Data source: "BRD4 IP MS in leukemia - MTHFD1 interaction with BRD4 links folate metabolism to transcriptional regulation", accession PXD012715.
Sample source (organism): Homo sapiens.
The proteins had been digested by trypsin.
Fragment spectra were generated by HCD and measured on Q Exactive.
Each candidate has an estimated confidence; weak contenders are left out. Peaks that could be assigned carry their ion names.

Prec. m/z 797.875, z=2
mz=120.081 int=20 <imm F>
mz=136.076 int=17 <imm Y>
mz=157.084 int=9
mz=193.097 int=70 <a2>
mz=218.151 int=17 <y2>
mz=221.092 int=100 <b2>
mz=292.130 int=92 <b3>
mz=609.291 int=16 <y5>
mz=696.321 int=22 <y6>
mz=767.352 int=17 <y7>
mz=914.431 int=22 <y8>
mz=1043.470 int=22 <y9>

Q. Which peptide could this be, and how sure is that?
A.
1. GYAFIEFASFEDAK (0.99)